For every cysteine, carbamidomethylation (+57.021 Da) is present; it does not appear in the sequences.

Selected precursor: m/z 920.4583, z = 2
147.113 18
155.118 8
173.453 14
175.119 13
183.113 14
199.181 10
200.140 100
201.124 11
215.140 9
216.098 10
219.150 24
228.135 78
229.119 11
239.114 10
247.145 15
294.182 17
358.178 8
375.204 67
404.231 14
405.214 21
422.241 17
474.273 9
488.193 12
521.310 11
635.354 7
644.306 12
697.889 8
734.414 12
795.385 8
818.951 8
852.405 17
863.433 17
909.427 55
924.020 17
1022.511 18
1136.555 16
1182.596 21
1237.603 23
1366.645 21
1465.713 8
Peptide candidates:
  NIFVETNLGGCNVQFK (confidence 99%)
Modified residues: only the fixed ones | Calculated mass: 1838.8985 Da | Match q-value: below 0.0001 | Protein match: Uncharacterized protein (HMPREF0397_0735, D5RC00) | Protein positions: 60-75 | Species: Fusobacterium nucleatum | Residues whose order the peaks leave open: none
Annotation: y1 at 147.11 | y2 at 294.18 | y3 at 422.24 | y4 at 521.31 | y5 at 635.35 | y6 at 795.39 | y7 at 852.41 | y8 at 909.43 | y9 at 1022.51 | y10 at 1136.56 | y11 at 1237.60 | y12 at 1366.65 | y13 at 1465.71 | y15++ at 863.43 | b2 at 228.14 | b3 at 375.20 | b4 at 474.27 | y3-H2O at 404.23 | y3-NH3 at 405.21 | b3-NH3 at 358.18 | a2 at 200.14 | int VE-CO at 201.12 | int TN at 216.10 | int FV-CO at 219.15 | int VE at 229.12 | int FV at 247.15

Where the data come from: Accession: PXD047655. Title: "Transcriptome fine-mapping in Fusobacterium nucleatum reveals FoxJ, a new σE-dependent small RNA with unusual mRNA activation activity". The sample was sourced from Fusobacterium nucleatum subsp. nucleatum ATCC 23726. Conditions of this sample: strain: ATCC 23726; material: cells; genome: NZ_CP028109.1. Enzymatic digestion was performed using trypsin. The spectra come from Orbitrap Fusion, and fragmentation was by HCD.